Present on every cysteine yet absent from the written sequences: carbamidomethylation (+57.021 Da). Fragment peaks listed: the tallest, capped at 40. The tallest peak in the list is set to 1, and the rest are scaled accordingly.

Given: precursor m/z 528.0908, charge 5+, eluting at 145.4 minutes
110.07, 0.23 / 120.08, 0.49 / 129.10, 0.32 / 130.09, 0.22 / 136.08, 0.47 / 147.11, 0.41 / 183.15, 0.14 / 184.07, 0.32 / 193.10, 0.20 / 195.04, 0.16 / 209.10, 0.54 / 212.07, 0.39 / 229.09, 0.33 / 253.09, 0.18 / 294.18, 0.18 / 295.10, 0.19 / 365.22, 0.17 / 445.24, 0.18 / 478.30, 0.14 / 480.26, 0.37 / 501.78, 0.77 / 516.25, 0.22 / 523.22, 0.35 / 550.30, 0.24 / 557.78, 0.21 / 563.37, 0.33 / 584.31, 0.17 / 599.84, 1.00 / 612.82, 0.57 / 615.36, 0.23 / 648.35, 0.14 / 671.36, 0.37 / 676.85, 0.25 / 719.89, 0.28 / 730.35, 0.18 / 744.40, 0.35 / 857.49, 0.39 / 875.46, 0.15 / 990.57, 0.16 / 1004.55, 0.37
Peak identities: y1 +K 147.11 | y7 875.46 | y11^2+ 671.36 | y12^2+ +P 719.89 | y12^3+ 480.26 | b2 +AH 209.10 | b5 +QDA 523.22 | b8^2+ +LPR 445.24 | b9^2+ +L 501.78 | b10^2+ +P 550.30 | b11^2+ +V 599.84 | y1-18 129.10 | y1-17 130.09 | y9-17^2+ 557.78 | int(DH) 253.09 | int(PRLPV) 563.37 | H immonium 110.07 | Y immonium 136.08
Candidate: AHQDALPRLPVPPLQQSLDHYLK
Est. probability: 0.90
Alternatives: none close
Formula: C120H190N34O33
Calculated monoisotopic mass: 2635.4235 Da
Share of listed intensity explained: 54%
Bond coverage: 9 of 22
Source protein: Carnitine O-acetyltransferase (CRAT, P43155)
Residues: 30-52
Organism: Homo sapiens
Precursor neutral mass: 2635.418 Da
Residues the ladder does not order: A1-H2, Q3-A5, L6-R8, P13-Q16, S17-L22
Probable second peptide in the scan: NNGAGYFLEHLAFK, 3+, precursor 527.60. Ions: b2 229.09 | y2 294.18 | y3 365.22 | y4 478.30 | y5 615.36 | y6 744.40 | y7 857.49 | y8 1004.55

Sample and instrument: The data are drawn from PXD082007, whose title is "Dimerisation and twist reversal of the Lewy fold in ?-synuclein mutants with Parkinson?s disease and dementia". The sample material stems from Homo sapiens. Conditions of this sample: material: brain; extract: sarkosyl-insoluble fraction; method: label-free LC-MS/MS, Q Exactive Plus. Protease for the digest: trypsin. Fragment ions were generated by HCD.